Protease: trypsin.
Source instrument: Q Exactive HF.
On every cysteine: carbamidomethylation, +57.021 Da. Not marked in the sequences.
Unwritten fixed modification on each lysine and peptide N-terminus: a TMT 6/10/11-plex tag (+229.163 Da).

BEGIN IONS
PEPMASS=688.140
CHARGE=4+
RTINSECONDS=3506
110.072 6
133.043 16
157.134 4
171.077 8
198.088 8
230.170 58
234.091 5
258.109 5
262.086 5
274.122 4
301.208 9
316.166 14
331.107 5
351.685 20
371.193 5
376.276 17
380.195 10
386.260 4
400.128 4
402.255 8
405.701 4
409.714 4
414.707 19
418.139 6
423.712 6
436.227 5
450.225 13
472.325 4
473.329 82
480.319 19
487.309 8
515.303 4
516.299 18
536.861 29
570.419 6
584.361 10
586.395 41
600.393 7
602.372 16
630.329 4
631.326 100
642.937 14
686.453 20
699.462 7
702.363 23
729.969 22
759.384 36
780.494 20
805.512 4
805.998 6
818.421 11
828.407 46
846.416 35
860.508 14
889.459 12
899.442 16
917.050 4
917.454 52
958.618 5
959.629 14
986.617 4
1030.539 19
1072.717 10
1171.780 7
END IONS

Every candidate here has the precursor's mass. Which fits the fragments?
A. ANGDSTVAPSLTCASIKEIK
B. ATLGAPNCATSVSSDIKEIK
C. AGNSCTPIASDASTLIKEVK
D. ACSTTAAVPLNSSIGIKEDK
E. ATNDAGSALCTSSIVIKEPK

Option E. Count of matched b and y ions: 2 for A, 3 for B, 5 for C, 2 for D and 24 for E.

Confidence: almost certain
Peak labels: 133.04 = imm C(cam); 230.17 = whole tag; 234.09 = internal-CT-CO; 262.09 = internal-CT; 274.12 = internal-LC; 301.21 = b1; 376.28 = y1; 402.26 = b2; 473.33 = y2; 480.32 = y4^2; 487.31 = internal-KE; 516.30 = b3; 536.86 = y5^2; 570.42 = internal-VIK; 584.36 = y3-H2O; 586.40 = y6^2; 600.39 = internal-IKE; 602.37 = y3; 631.33 = b4; 642.94 = y7^2; 686.45 = y8^2; 699.46 = internal-VIKE; 702.36 = b5; 729.97 = y9^2; 759.38 = b6; 780.49 = y10^2; 818.42 = a7; 828.41 = b7-H2O; 846.42 = b7; 860.51 = y11^2; 889.46 = a8; 899.44 = b8-H2O; 917.05 = y12^2; 917.45 = b8; 959.63 = y4; 1030.54 = b9; 1072.72 = y5; 1171.78 = y6